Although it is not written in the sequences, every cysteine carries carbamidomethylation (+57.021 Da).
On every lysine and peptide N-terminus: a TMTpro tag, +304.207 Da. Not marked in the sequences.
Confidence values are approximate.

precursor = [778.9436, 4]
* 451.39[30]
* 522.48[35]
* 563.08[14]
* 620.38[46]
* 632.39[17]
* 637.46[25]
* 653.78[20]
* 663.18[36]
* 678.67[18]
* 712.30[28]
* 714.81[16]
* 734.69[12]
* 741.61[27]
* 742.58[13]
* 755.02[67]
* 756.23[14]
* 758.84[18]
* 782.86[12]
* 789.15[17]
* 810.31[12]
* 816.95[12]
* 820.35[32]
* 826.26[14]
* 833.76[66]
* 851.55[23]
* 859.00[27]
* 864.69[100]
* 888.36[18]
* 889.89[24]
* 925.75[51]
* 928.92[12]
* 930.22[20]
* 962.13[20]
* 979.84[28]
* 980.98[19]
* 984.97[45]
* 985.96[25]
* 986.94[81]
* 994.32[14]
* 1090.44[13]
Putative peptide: KEEEDLEALIAHFQTLDAK
Est. probability: 99%
Formula: C121[13C]21H229N27[15N]6O43 | Theoretical neutral mass: 3111.7274 Da | Precursor mass error: +5.8 ppm | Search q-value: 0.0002 | Protein: Kelch domain-containing protein 4 (KLHDC4, Q8TBB5) | Protein positions: 31-49 | Protein's organism: Homo sapiens | Measured neutral mass: 3111.745 Da | Stretches of unproven order: K1-E4, D5-E7, A8-L9, I10-A11, F13-Q14, T15-L16
Fragment assignments: 451.39 y1, 522.48 y2, 563.08 b4 2+, 620.38 b5 2+ or y3-NH3, 632.39 y8 2+, 637.46 y3, 663.18 b12 3+, 741.61 b7 2+, 755.02 b14 3+, 833.76 b9 2+, 851.55 y5, 864.69 b17 3+, 925.75 b11 2+, 994.32 b12 2+

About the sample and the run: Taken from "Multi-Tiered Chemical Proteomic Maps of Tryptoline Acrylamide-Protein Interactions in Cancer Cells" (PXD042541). The material is from Homo sapiens. Enzyme used for proteolysis: trypsin. MS/MS fragmentation: CID. MS2 resolution: low (0.5 m/z tolerance).